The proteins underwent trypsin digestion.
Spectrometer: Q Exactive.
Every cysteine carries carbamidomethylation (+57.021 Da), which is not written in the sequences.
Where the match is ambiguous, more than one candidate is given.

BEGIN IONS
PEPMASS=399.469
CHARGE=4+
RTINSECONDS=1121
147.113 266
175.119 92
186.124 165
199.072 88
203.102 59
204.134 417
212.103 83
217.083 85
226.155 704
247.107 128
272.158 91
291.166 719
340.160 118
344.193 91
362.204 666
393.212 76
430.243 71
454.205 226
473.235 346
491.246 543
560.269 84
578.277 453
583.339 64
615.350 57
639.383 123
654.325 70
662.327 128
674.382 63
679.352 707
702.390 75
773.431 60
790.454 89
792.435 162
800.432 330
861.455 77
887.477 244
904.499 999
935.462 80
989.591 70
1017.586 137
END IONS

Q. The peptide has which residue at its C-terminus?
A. K = lysine.

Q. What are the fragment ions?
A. 147.113 is y1 +K, 204.134 is y2 +G, 291.166 is y3 +S, 362.204 is y4 +A, 491.246 is y5 +E, 578.277 is y6 +S, 226.155 is b2 +PK, 790.454 is b7, 904.499 is b8 +N, 1017.586 is b9 +L, 186.124 is y2-H2O, 344.193 is y4-H2O, 473.235 is y5-H2O, 560.269 is y6-H2O, 773.431 is b7-NH3, 887.477 is b8-NH3, 989.591 is a9, 199.072 is int. SE-H2O, 212.103 is int. PN, 217.083 is int. SE, 340.160 is int. PNQ, 454.205 is int. PNQN, 654.325 is int. PNQNLS, 679.352 is int. PKPNQN

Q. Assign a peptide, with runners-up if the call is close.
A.
1. PKPKPNQNLSEASGK (99%)

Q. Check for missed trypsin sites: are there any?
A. It has none.

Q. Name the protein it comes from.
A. Synaptopodin (SYNPO, Q8N3V7), residues 709 to 723.

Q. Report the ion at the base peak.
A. Assignment for m/z 904.499: b8, i.e. the first 8 residues (PKPKPNQN), charge 1+.

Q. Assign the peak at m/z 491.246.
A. That peak, m/z 491.246, is y5: the last 5 residues (EASGK), charge 1+.